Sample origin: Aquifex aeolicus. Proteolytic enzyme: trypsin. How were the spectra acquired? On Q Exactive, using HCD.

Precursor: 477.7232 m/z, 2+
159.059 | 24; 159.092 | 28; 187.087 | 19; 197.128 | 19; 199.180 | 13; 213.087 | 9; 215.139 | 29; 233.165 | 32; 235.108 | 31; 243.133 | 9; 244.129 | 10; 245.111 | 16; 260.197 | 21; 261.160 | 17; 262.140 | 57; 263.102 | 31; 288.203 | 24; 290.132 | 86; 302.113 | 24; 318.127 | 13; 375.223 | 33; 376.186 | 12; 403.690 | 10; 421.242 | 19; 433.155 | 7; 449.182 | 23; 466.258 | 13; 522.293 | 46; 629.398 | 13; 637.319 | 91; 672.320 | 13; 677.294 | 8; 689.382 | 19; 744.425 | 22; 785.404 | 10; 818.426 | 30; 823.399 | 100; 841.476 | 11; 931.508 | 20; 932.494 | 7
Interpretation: MWDFLDK
Confidence: 99%
Other candidates: nothing close
Molecular formula: C45H63N9O12S
Calculated monoisotopic mass: 953.4317 Da
Error: +0.2 ppm
Matched intensity: 66%
Cleavages seen: 5 of 6
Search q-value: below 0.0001
Taxon: Aquifex aeolicus
Order taken from the database: D6-K7
Peak annotations: {"159.092": "Imm-W", "233.165": "internal FL-CO", "235.108": "internal DF-CO", "244.129": "y2-H2O", "245.111": "y2-NH3", "261.160": "internal FL", "262.140": "y2", "263.102": "internal DF", "290.132": "a2", "302.113": "internal WD", "318.127": "b2", "375.223": "y3", "376.186": "internal DFL", "403.690": "y6-NH3²⁺", "433.155": "b3", "449.182": "internal WDF", "522.293": "y4", "637.319": "y5", "823.399": "y6"}